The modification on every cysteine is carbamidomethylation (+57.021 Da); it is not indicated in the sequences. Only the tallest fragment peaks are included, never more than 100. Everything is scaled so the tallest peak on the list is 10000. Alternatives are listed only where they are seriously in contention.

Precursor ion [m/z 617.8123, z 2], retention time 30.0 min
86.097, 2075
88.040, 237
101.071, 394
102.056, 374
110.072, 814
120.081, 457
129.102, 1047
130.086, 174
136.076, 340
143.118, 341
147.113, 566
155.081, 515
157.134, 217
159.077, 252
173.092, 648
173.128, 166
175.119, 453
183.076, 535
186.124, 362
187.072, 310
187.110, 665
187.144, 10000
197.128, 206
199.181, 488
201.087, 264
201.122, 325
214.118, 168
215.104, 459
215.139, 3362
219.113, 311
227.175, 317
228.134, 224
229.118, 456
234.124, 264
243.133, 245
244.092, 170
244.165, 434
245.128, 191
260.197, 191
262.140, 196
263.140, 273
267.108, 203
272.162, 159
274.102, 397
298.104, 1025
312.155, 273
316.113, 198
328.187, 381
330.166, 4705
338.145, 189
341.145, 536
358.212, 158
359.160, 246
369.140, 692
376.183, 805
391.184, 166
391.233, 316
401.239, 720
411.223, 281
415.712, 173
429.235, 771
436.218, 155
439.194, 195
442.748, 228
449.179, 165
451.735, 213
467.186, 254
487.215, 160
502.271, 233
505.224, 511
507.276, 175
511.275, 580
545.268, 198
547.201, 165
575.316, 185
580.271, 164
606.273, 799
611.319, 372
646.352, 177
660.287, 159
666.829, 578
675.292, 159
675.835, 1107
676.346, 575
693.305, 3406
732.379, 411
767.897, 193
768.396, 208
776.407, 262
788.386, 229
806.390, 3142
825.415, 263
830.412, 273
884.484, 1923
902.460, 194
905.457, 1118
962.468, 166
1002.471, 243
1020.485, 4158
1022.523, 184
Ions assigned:
- 86.097: imm(L/I)
- 88.040: imm(D)
- 102.056: imm(E)
- 129.102: y1-H2O
- 130.086: y1-NH3
- 147.113: y1
- 173.128: internal LS-CO
- 187.144: a2
- 197.128: b2-H2O
- 201.122: internal LS
- 215.104: internal DV
- 215.139: b2
- 229.118: internal LD
- 244.092: internal EN
- 262.140: y2
- 312.155: b3-H2O
- 328.187: internal LDV
- 330.166: b3
- 359.160: y3-NH3
- 376.183: y3
- 401.239: a4
- 411.223: b4-H2O
- 429.235: b4
- 487.215: y4-H2O
- 505.224: y4
- 606.273: y5
- 675.292: y6-H2O
- 693.305: y6
- 806.390: y7
- 905.457: y8
- 1002.471: y9-H2O
- 1020.485: y9
Ranking: {"TLDVLSTENDK": 0.99}
PTMs: none; Monoisotopic mass: 1233.6089 Da; Share of listed intensity explained: 63%; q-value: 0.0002; Protein match: Carboxylic ester hydrolase (PSYICH_LOCUS2120, A0A9P0CIA8); Location: 466-476; Organism: Psylliodes chrysocephalus; Residues whose order the peaks leave open: T1-L2

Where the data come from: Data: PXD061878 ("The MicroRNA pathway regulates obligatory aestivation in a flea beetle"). The material is from Psylliodes chrysocephalus. Experimental condition: material: whole body, adult females (pool of 4). Proteins were cut into peptides with trypsin. Mass spectrometer: Q Exactive. Fragmentation method: HCD.